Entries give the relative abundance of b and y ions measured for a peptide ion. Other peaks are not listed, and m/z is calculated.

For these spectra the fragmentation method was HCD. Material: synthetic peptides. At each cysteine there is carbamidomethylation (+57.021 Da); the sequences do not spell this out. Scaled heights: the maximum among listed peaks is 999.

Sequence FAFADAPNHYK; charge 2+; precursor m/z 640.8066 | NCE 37
{147.113, 60} (y1);
{219.113, 999} (b2);
{310.176, 130} (y2);
{329.669, 40} (y5²⁺);
{365.188, 30} (y6²⁺);
{366.181, 140} (b3);
{437.218, 30} (b4);
{447.235, 290} (y3);
{458.220, 30} (y8²⁺);
{531.754, 20} (y9²⁺);
{552.245, 10} (b5);
{561.278, 80} (y4);
{623.282, 40} (b6);
{658.331, 460} (y5);
{729.368, 390} (y6);
{844.395, 270} (y7);
{915.432, 260} (y8);
{1062.500, 120} (y9);
{1133.537, 40} (y10)

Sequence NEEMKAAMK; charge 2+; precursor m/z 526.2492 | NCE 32
{147.113, 699} (y1);
{244.093, 659} (b2);
{278.153, 270} (y2);
{349.190, 210} (y3);
{373.135, 360} (b3);
{404.706, 90} (y7²⁺);
{420.228, 480} (y4);
{469.228, 330} (y8²⁺);
{504.176, 60} (b4);
{548.323, 280} (y5);
{679.363, 529} (y6);
{703.308, 100} (b6);
{774.345, 180} (b7);
{808.406, 999} (y7);
{905.386, 100} (b8);
{937.448, 190} (y8)

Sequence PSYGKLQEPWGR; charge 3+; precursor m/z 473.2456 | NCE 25
{185.092, 125} (b2);
{232.140, 21} (y2);
{258.140, 83} (y4²⁺);
{418.220, 42} (y3);
{452.232, 62} (b8²⁺);
{507.280, 42} (y8²⁺);
{515.273, 375} (y4);
{535.791, 208} (y9²⁺);
{617.322, 458} (y10²⁺);
{644.315, 166} (y5);
{660.838, 999} (y11²⁺);
{772.374, 104} (y6);
{885.458, 104} (y7)

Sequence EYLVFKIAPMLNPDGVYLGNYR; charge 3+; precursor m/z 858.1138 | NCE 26
{175.119, 230} (y1);
{293.113, 307} (b2);
{406.197, 192} (b3);
{509.247, 230} (y4);
{577.285, 922} (y10²⁺);
{622.331, 307} (y5);
{634.307, 115} (y11²⁺);
{785.394, 730} (y6);
{804.896, 269} (y14²⁺);
{884.462, 115} (y7);
{941.484, 230} (y8);
{964.550, 384} (b8);
{1034.538, 154} (y18²⁺);
{1056.511, 154} (y9);
{1140.614, 154} (y20²⁺);
{1153.564, 999} (y10);
{1192.643, 230} (b10);
{1267.607, 192} (y11);
{1305.728, 192} (b11);
{1419.771, 192} (b12)

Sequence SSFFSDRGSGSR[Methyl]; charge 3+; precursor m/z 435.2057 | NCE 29
{175.071, 130} (b2);
{189.135, 50} (y1);
{317.175, 130} (y6²⁺);
{374.688, 50} (y7²⁺);
{418.204, 529} (y8²⁺);
{477.242, 50} (y5);
{491.739, 999} (y9²⁺);
{565.273, 939} (y10²⁺);
{608.789, 250} (y11²⁺)

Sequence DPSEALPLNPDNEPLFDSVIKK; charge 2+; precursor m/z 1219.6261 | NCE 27
{275.208, 78} (y2);
{300.119, 20} (b3);
{388.292, 59} (y3);
{429.162, 98} (b4);
{487.360, 20} (y4);
{500.199, 646} (b5);
{574.392, 118} (y5);
{613.283, 999} (b6);
{689.419, 59} (y6);
{710.336, 39} (b7);
{751.398, 20} (y13²⁺);
{808.420, 59} (y14²⁺);
{823.420, 98} (b8);
{836.488, 39} (y7);
{913.488, 685} (y16²⁺);
{937.463, 176} (b9);
{970.030, 196} (y17²⁺);
{1005.549, 78} (y18²⁺);
{1046.625, 235} (y9);
{1070.070, 20} (y19²⁺);
{1113.586, 39} (y20²⁺);
{1149.542, 39} (b11);
{1162.113, 450} (y21²⁺);
{1175.667, 39} (y10);
{1289.710, 118} (y11);
{1392.628, 39} (b13);
{1501.790, 548} (y13);
{1615.833, 137} (y14);
{1728.917, 39} (y15);
{1825.969, 725} (y16);
{1939.053, 39} (y17)

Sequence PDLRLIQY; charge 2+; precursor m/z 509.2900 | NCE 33
{182.081, 470} (y1);
{213.087, 220} (b2);
{241.640, 80} (b4²⁺);
{298.182, 210} (b5²⁺);
{310.140, 100} (y2);
{326.171, 20} (b3);
{354.724, 260} (b6²⁺);
{418.753, 390} (b7²⁺);
{482.272, 240} (b4);
{595.356, 519} (b5);
{692.409, 110} (y5);
{708.440, 999} (b6);
{805.493, 350} (y6);
{836.499, 430} (b7);
{920.520, 589} (y7)

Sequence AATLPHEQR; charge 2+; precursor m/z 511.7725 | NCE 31
{143.081, 50} (b2);
{175.119, 30} (y1);
{244.129, 310} (b3);
{285.143, 60} (y4²⁺);
{303.178, 80} (y2);
{333.670, 370} (y5²⁺);
{357.213, 20} (b4);
{390.212, 60} (y6²⁺);
{432.220, 50} (y3);
{440.735, 50} (y7²⁺);
{476.254, 30} (y8²⁺);
{569.279, 70} (y4);
{666.332, 999} (y5);
{779.416, 60} (y6);
{880.464, 100} (y7)

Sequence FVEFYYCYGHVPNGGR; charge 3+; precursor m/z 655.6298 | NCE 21
{247.144, 322} (b2);
{376.187, 129} (b3);
{397.207, 21} (y8²⁺);
{478.738, 11} (y9²⁺);
{500.258, 97} (y5);
{523.255, 32} (b4);
{558.754, 75} (y10²⁺);
{599.326, 11} (y6);
{640.285, 183} (y11²⁺);
{686.318, 21} (b5);
{721.817, 258} (y12²⁺);
{793.406, 11} (y8);
{795.351, 354} (y13²⁺);
{859.873, 999} (y14²⁺);
{909.407, 75} (y15²⁺)

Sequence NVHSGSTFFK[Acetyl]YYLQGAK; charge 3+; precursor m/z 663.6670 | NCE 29
{147.113, 120} (y1);
{214.119, 10} (b2);
{218.150, 30} (y2);
{275.171, 180} (y3);
{351.178, 70} (b3);
{403.230, 150} (y4);
{421.724, 20} (y7²⁺);
{438.210, 50} (b4);
{495.231, 30} (b5);
{506.777, 90} (y8²⁺);
{516.314, 250} (y5);
{574.280, 90} (b10²⁺);
{580.311, 80} (y9²⁺);
{582.263, 60} (b6);
{655.812, 50} (b11²⁺);
{679.377, 490} (y6);
{683.311, 120} (b7);
{737.344, 10} (b12²⁺);
{830.379, 220} (b8);
{842.441, 999} (y7);
{888.441, 10} (y15²⁺);
{977.448, 240} (b9);
{1012.546, 320} (y8);
{1147.553, 160} (b10);
{1159.615, 150} (y9);
{1310.616, 40} (b11)

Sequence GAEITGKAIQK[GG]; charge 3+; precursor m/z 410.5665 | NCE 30
{129.066, 999} (b2);
{131.081, 20} (y1²⁺);
{195.111, 20} (y2²⁺);
{258.108, 629} (b3);
{261.156, 729} (y1);
{287.171, 160} (y4²⁺);
{351.219, 200} (y5²⁺);
{379.730, 80} (y6²⁺);
{389.214, 250} (y2);
{421.243, 20} (b9²⁺);
{430.253, 170} (y7²⁺);
{472.240, 40} (b5);
{486.795, 30} (y8²⁺);
{502.298, 90} (y3);
{573.336, 70} (y4);
{701.430, 220} (y5);
{728.394, 110} (b8);
{758.452, 280} (y6);
{841.478, 70} (b9);
{859.500, 370} (y7)

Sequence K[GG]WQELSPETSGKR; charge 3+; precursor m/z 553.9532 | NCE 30
{175.119, 60} (y1);
{224.137, 10} (y4²⁺);
{274.661, 50} (y5²⁺);
{343.666, 40} (b4²⁺);
{360.235, 50} (y3);
{387.709, 999} (y7²⁺);
{400.208, 20} (b5²⁺);
{429.224, 70} (b2);
{431.225, 230} (y8²⁺);
{443.725, 120} (b6²⁺);
{447.267, 130} (y4);
{487.767, 50} (y9²⁺);
{492.251, 10} (b7²⁺);
{548.315, 360} (y5);
{552.288, 50} (y10²⁺);
{557.283, 100} (b3);
{616.318, 100} (y11²⁺);
{677.358, 210} (y6);
{686.326, 300} (b4);
{709.357, 50} (y12²⁺);
{774.410, 769} (y7);
{799.410, 180} (b5);
{861.442, 200} (y8);
{886.442, 260} (b6);
{974.527, 40} (y9);
{1103.569, 20} (y10)

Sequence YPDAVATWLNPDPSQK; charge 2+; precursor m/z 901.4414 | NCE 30
{147.113, 50} (y1);
{261.123, 70} (b2);
{275.171, 50} (y2);
{362.203, 20} (y3);
{376.150, 160} (b3);
{447.187, 260} (b4);
{459.256, 999} (y4);
{546.256, 230} (b5);
{574.283, 40} (y5);
{617.293, 160} (b6);
{671.336, 470} (y6);
{718.341, 70} (b7);
{785.379, 290} (y7);
{819.910, 80} (y15²⁺);
{898.463, 260} (y8);
{904.420, 40} (b8);
{1017.504, 60} (b9);
{1084.542, 240} (y9);
{1131.547, 70} (b10);
{1185.590, 310} (y10);
{1256.627, 470} (y11);
{1343.627, 70} (b12);
{1355.695, 90} (y12);
{1426.733, 60} (y13);
{1541.759, 60} (y14)